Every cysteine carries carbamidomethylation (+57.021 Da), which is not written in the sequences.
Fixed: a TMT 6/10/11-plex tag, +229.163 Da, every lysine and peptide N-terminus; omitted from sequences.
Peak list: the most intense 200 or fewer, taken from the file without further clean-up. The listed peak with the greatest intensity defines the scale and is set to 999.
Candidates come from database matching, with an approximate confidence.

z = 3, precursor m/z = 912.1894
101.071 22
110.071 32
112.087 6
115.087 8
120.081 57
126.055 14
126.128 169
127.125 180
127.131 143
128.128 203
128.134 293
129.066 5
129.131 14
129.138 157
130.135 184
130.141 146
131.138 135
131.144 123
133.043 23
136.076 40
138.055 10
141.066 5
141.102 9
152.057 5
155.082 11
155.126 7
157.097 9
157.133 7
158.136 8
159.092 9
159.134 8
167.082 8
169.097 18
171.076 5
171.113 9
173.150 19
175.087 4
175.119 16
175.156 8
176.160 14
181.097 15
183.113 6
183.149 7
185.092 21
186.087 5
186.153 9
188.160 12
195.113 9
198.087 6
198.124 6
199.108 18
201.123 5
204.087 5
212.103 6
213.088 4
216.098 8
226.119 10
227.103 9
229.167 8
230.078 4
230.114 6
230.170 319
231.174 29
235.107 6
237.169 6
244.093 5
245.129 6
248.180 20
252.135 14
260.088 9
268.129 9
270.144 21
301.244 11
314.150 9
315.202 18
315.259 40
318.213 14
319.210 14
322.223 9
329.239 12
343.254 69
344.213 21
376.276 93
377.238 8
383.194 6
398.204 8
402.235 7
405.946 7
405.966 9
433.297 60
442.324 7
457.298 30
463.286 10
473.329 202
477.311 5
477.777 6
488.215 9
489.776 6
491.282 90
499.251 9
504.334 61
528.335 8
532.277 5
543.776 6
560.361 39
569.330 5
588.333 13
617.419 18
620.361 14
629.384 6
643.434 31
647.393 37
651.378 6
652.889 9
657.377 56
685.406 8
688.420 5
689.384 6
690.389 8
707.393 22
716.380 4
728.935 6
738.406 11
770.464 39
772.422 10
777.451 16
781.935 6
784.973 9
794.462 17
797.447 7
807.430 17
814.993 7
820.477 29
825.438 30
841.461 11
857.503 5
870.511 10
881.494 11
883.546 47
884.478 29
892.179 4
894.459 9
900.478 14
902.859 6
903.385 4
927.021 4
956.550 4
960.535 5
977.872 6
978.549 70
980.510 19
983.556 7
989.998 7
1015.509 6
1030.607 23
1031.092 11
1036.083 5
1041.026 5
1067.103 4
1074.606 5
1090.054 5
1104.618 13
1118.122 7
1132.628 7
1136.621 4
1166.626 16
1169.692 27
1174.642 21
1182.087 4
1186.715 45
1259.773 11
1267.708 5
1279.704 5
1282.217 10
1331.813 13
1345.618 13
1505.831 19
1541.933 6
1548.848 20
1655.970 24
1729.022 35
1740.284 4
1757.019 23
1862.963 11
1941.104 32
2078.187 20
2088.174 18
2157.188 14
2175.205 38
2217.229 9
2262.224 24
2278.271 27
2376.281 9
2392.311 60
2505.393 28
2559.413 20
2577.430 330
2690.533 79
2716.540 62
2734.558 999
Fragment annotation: [(376.276, "y1+"), (473.329, "y2+"), (237.169, "y2++"), (560.361, "y3+"), (647.393, "y4+"), (794.462, "y5+"), (881.494, "y6+"), (978.549, "y7+"), (489.776, "y7++"), (1166.626, "y9+"), (1279.704, "y10+"), (1548.848, "y13+"), (2078.187, "y17+"), (2278.271, "y19+"), (2392.311, "y20+"), (343.254, "b1+"), (457.298, "b2+"), (528.335, "b3+"), (657.377, "b4+"), (770.464, "b5+"), (883.546, "b6+"), (1030.607, "b7+"), (1186.715, "b8+"), (784.973, "b12++"), (1655.970, "b13+"), (1757.019, "b14+"), (1941.104, "b16+"), (2088.174, "b17+"), (2175.205, "b18+"), (2262.224, "b19+"), (629.384, "y4-H2O+"), (960.535, "y7-H2O+"), (1031.092, "y17-NH3++"), (1169.692, "b8-NH3+"), (1036.083, "b17-NH3++"), (2157.188, "b18-H2O+"), (315.259, "a1+"), (1729.022, "a14+"), (2734.558, "precursor+"), (252.135, "int. PTA-H2O"), (270.144, "int. PTA"), (112.087, "imm. R-NH3"), (120.081, "imm. F"), (230.170, "intact tag"), (126.128, "reporter ion"), (127.125, "reporter ion"), (127.131, "reporter ion"), (128.128, "reporter ion"), (128.134, "reporter ion"), (129.131, "reporter ion"), (129.138, "reporter ion"), (130.135, "reporter ion"), (130.141, "reporter ion"), (131.138, "reporter ion"), (131.144, "reporter ion"), (231.174, "intact tag iso1")]
Rank 1: INAELLFRPTALSTPSFSSPK
Assignment confidence: almost certain, 99%
Runners-up: nothing close
Elemental formula: C120[13C]8H206N28[15N]2O35
Theoretical neutral mass: 2733.5471 Da
Intensity explained: 68%
Bonds covered: 18 of 20
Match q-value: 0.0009
Protein's organism: Homo sapiens
Observed mass: 2733.546 Da

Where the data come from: The sample is from Homo sapiens. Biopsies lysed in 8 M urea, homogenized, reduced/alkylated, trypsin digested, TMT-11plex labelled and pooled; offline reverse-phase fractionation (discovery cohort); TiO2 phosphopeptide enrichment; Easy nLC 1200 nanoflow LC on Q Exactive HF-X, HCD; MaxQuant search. Recorded for this sample: material: esophageal biopsy; multiplexed: Barrett's esophagus, paired adjacent normal and non-Barrett's control biopsies. The sample was digested using trypsin. Instrument = Q Exactive HF-X. Fragments with a clear isotope pattern were recalculated as singly charged ions.